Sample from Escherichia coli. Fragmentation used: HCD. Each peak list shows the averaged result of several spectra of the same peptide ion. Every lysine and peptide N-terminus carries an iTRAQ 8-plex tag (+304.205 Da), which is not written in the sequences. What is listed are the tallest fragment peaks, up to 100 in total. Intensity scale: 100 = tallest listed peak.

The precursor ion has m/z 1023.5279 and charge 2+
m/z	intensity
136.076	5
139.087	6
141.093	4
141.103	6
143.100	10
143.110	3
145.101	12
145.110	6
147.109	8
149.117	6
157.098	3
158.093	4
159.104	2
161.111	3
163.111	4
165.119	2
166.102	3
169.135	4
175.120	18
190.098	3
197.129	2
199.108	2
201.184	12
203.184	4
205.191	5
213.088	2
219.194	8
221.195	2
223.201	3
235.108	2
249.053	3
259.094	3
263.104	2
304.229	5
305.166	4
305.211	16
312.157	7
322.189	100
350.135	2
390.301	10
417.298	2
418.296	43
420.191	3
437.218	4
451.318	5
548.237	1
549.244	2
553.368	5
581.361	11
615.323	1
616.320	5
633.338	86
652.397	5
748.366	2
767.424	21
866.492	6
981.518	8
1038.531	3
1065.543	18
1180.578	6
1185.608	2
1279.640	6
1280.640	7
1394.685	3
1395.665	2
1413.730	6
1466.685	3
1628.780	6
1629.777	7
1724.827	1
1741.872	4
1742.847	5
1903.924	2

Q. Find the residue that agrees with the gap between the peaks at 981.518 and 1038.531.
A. A residue mass of 57.021, that of glycine (G), matches the observed gap of 57.013.

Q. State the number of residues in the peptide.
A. 15 residues long.

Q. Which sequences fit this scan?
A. IYADVN[Deamidated]GFLDPVDFR (99%)

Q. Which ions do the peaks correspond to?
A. 136.076 = immonium Y; 158.093 = y1-17; 169.135 = internal-PV-28; 175.120 = y1; 197.129 = internal-PV; 213.088 = internal-DP; 235.108 = internal-YA; 263.104 = internal-DF; 305.166 = y2-17; 305.211 = tag ion; 312.157 = internal-DPV; 322.189 = y2; 350.135 = internal-YAD; 390.301 = a1; 418.296 = b1; 420.191 = y3-17; 437.218 = y3; 553.368 = a2; 581.361 = b2; 615.323 = y5-18; 616.320 = y5-17; 633.338 = y5; 652.397 = b3; 748.366 = y6; 767.424 = b4; 866.492 = b5; 981.518 = b6; 1038.531 = b7; 1065.543 = y9; 1180.578 = y10; 1185.608 = b8; 1279.640 = y11; 1280.640 = y11 iso1; 1394.685 = y12; 1413.730 = b10; 1628.780 = y14; 1629.777 = y14 iso1

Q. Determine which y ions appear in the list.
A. y1, y2, y3, y5, y6, y9, y10, y11, y12 and y14.